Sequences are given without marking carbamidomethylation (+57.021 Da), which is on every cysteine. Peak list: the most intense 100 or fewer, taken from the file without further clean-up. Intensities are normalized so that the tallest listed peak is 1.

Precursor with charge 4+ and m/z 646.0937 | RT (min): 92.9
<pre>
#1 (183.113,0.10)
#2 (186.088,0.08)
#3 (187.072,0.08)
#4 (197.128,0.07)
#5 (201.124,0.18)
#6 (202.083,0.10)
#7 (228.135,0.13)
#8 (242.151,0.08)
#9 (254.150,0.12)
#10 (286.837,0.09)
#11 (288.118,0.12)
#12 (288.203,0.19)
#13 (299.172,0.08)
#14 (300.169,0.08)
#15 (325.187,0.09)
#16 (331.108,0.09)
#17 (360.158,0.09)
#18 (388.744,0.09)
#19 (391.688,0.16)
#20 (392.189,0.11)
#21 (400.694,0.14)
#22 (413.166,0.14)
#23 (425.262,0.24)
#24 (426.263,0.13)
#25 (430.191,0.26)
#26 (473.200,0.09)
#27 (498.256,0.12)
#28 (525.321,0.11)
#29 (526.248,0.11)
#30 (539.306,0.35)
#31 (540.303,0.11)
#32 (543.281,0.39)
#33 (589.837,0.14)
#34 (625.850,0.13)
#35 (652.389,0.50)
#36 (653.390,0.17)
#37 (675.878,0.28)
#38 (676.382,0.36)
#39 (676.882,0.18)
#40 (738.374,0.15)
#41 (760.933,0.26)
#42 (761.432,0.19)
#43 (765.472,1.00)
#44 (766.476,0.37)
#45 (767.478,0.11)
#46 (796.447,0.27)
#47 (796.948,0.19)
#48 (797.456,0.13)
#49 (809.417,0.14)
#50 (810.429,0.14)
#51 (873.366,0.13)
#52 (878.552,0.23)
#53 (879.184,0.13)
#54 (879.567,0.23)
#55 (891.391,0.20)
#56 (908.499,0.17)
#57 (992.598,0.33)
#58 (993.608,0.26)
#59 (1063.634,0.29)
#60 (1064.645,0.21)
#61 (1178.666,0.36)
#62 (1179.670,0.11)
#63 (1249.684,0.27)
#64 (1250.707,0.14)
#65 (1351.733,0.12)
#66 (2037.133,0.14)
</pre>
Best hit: LSDNISCTVAGITADANILINHLR (near certain, 99%)
Modified residues: only the fixed ones | Theoretical neutral mass: 2580.3330 Da | Error: +4.9 ppm | Neutral mass: 2580.346 Da
Peaks accounted for: 765.472 y6; 652.389 y5; 543.281 b5; 766.476 y6+i; 1178.666 y10; 676.382 y12^2+i; 539.306 y4; 992.598 y8; 1063.634 y9; 675.878 y12^2; 1249.684 y11; 796.447 y15^2; 430.191 b4; 760.933 y14^2; 993.608 y8+i; 425.262 y3; 878.552 y7; 1064.645 y9+i; 891.391 b8; 796.948 y15^2+i; 761.432 y14^2+i; 288.203 y2; 201.124 b2; 676.882 y12^2+2i; 653.390 y5+i; 413.166 b4-17; 589.837 y10^2; 797.456 y15^2+2i; 426.263 y3+i; 873.366 b8-18; 228.135 internal-NI; 288.118 internal-TAD; 526.248 b5-17; 1179.670 y10+i; 767.478 y6+2i; 183.113 b2-18; 299.172 internal-ANI; 187.072 internal-AD; 186.088 internal-AN; 242.151 internal-AGI

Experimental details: The runs appear to be proteomic (1 µg total) injections of what may be sand samples, possibly extracted with acetic acid. They fall into two groups (e1 and e2) with three runs each. Protease for the digest: trypsin. Fragmentation was carried out by HCD.